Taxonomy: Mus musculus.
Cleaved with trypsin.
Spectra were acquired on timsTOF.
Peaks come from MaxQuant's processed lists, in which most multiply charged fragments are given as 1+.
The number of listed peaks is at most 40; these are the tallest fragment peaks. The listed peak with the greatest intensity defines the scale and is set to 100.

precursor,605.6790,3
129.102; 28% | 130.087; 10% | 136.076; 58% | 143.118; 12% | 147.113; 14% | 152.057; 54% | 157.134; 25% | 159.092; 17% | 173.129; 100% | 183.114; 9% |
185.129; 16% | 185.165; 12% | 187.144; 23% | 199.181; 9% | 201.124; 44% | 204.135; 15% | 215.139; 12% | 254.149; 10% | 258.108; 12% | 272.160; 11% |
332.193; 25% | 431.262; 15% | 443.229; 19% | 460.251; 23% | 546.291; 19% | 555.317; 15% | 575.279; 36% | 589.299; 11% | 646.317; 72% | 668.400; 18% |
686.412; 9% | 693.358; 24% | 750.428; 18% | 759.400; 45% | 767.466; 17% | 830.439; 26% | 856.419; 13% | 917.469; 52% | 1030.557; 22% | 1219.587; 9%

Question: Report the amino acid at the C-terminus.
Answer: Lysine, K.

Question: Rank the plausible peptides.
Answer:
1) SLTTLGLVISALADQGAGK 99%

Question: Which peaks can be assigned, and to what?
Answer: 173.129 a2; 646.317 y7; 917.469 y10; 759.400 y8; 201.124 b2; 575.279 y6; 129.102 y1-H2O; 830.439 y9; 332.193 y4; 157.134 internal AL-CO; 460.251 y5; 187.144 internal LT-CO; 1030.557 y11; 443.229 y5-NH3; 668.400 b7-H2O; 767.466 b8-H2O; 185.129 internal AL; 555.317 b6-H2O; 204.135 y2; 147.113 y1; 215.139 internal LT; 272.160 internal TLG; 254.149 internal TLG-H2O; 130.087 y1-NH3; 183.114 b2-H2O; 686.412 b7

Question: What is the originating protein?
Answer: Kinesin family member 13B (Kif13b, A0A286YCV9), residues 279 to 297.

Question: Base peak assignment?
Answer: The peak at m/z 173.129 is a2: the first 2 residues (SL), charge 1+, minus CO.